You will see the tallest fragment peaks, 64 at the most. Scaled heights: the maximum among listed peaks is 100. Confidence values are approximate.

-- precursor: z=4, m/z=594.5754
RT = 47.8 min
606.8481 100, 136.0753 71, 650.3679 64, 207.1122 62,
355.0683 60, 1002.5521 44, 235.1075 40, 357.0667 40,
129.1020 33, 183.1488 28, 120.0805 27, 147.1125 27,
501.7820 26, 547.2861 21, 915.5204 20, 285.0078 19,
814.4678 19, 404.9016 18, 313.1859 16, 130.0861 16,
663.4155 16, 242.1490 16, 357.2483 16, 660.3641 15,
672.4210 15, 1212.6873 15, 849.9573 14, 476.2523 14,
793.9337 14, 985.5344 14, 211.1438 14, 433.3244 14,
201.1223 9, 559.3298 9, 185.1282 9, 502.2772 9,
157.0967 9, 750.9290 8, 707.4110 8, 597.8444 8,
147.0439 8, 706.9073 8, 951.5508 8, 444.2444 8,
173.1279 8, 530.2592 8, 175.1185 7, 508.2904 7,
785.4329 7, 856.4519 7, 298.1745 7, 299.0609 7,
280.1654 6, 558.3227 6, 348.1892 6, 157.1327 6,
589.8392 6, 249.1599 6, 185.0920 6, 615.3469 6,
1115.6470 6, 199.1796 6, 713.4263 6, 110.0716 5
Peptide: AYLQALESSLSPLSTTAREPLK (99%)
PTMs: none
Calculated mass: 2374.2744 Da
Share of listed intensity explained: 74%
Bond coverage: 16 of 21
From protein: BBSome complex member BBS1 (BBS1, Q8NFJ9)
Residues: 466-487
Observed mass: 2374.272 Da
Residues whose order the peaks leave open: A1-Y2, A17-E19, P20-L21
Fragment ions:
129.1020	y1-18
130.0861	y1-17
136.0753	imm(Y)
147.1125	y1
157.0967	int. SP-28
157.1327	int. AL-28
173.1279	int. SL-28
183.1488	int. PL-28
185.0920	int. SP
185.1282	int. AL
201.1223	int. SL
207.1122	a2
211.1438	int. PL
235.1075	b2
242.1490	int. LQ
280.1654	int. LSP-18
298.1745	int. LSP
313.1859	y5-17^2+
348.1892	b3
357.2483	y3
404.9016	y11^3+
476.2523	b4
501.7820	y9^2+
530.2592	b5-17
547.2861	b5
558.3227	y10^2+
597.8444	y11-18^2+
606.8481	y11^2+
650.3679	y12^2+
660.3641	b6
706.9073	y13^2+
707.4110	y13^2+ M+1
713.4263	y6
785.4329	y15-17^2+
793.9337	y15^2+
814.4678	y7
849.9573	y16-17^2+
915.5204	y8
985.5344	y9-17
1002.5521	y9
1115.6470	y10
1212.6873	y11

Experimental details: Species: Homo sapiens. The protease here was trypsin. These are HCD spectra.